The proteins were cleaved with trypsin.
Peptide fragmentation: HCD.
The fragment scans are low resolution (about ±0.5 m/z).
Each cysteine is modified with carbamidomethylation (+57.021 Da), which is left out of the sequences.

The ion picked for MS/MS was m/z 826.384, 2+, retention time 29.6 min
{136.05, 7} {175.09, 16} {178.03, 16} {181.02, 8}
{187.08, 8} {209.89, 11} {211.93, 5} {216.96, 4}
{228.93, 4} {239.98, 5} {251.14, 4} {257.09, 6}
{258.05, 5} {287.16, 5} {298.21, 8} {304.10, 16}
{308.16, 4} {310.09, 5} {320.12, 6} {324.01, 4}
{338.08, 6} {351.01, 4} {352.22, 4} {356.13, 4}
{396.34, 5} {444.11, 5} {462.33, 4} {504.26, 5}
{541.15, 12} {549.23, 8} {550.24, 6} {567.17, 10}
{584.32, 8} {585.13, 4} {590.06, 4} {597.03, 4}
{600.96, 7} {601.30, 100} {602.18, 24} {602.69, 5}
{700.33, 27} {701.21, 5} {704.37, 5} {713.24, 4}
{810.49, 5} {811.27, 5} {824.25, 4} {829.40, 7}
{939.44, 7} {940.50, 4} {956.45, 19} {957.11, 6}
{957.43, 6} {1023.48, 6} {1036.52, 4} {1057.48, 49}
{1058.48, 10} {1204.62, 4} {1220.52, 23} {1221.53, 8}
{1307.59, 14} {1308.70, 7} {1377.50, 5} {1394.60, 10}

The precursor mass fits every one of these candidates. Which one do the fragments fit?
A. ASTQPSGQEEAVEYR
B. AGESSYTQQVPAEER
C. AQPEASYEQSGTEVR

B (AGESSYTQQVPAEER). b and y ions matched to peaks: 5 for A, 12 for B and 3 for C.

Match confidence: 0.99
Peak annotations: 175.09 -> y1 | 304.10 -> y2 | 504.26 -> y4 | 601.30 -> y5 | 700.33 -> y6 | 956.45 -> y8 | 1057.48 -> y9 | 1220.52 -> y10 | 1307.59 -> y11 | 1394.60 -> y12 | 258.05 -> b3 | 824.25 -> b8 | 287.16 -> y2-NH3 | 584.32 -> y5-NH3 | 810.49 -> y7-H2O | 811.27 -> y7-NH3 | 939.44 -> y8-NH3 | 1377.50 -> y12-NH3 | 239.98 -> b3-H2O | 567.17 -> a6 | 1023.48 -> a10 | 136.05 -> immonium Y | 602.18 -> y5 M+1 | 701.21 -> y6 M+1 | 940.50 -> y8-NH3 M+1 | 1058.48 -> y9 M+1 | 1221.53 -> y10 M+1 | 1308.70 -> y11 M+1